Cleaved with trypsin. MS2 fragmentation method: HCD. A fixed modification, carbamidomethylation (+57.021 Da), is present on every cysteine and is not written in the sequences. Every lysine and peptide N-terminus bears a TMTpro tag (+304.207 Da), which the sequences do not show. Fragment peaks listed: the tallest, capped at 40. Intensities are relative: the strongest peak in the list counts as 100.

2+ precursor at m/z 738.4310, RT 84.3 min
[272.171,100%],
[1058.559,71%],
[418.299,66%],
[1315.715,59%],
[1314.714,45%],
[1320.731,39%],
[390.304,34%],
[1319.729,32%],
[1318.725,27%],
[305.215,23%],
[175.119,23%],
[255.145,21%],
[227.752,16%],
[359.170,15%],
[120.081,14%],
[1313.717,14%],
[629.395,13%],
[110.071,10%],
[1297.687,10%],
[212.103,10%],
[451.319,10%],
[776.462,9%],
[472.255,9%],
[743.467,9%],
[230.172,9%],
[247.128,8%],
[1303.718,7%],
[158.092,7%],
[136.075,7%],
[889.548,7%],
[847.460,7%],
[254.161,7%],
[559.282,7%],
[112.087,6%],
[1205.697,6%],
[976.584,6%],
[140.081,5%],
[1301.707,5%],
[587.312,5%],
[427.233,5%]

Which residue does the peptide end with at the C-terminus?
It is arginine (R).

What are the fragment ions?
112.087 is imm R-NH3; 120.081 is imm F; 158.092 is y1-NH3; 175.119 is y1; 212.103 is int(PN); 254.161 is y2-H2O; 255.145 is y2-NH3; 272.171 is y2; 305.215 is intact tag; 359.170 is int(PNF); 390.304 is a1; 418.299 is b1; 472.255 is y8-H2O(2+); 559.282 is int(PNFLS); 587.312 is y5; 629.395 is b3; 776.462 is b4; 847.460 is y7; 889.548 is b5; 976.584 is b6; 1058.559 is y9

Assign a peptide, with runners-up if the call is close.
LPNFLSVEPR (0.99)

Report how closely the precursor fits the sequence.
+0.4 ppm, based on a calculated m/z of 738.4307.

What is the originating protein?
RNA polymerase-associated protein LEO1 (LEO1, Q8WVC0), residues 378 to 387.

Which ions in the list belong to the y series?
y1, y2, y5, y7 and y9.